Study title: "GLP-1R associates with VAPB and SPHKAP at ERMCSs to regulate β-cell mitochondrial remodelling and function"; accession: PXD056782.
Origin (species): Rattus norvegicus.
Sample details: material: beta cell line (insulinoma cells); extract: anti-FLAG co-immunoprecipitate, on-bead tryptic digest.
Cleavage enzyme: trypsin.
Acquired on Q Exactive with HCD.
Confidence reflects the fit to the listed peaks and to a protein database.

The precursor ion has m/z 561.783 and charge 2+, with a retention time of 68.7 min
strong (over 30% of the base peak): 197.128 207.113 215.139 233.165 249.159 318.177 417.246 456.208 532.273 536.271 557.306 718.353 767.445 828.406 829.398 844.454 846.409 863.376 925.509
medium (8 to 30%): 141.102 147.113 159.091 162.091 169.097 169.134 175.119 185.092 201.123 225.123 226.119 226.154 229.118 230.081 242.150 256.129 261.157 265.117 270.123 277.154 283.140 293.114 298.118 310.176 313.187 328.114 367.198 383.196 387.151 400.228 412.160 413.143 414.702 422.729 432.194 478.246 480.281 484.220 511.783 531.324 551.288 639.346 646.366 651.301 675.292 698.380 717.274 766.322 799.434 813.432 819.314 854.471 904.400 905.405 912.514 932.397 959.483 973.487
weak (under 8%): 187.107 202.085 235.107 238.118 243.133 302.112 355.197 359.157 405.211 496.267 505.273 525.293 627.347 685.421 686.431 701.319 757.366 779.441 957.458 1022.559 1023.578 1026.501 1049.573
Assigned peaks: {"y(1) +K": 147.113, "y(2) +N": 261.157, "y(3) +G": 318.177, "y(4) +V": 417.246, "y(5) +D": 532.273, "y(6) +W": 718.353, "y(7) +Q": 846.409, "b(2) +YL": 277.154, "b(3) +Q": 405.211, "y(6)-17": 701.319, "y(7)-18": 828.406, "y(7)-18(2+)": 414.702, "a(2)": 249.159, "imm. W": 159.091}
Peptide call: YLQWDVGNK (confidence 0.99)
Mods: none | Calculated mass: 1121.5506 Da | Share of listed intensity explained: 27% | Cleavages seen: 7 of 8 | Source protein: tRNA methyltransferase 10 homolog C (Trmt10c, Q5U2R4) | Organism: Rattus norvegicus | Observed mass: 1121.551 Da | Order not shown by the fragments: Y1-L2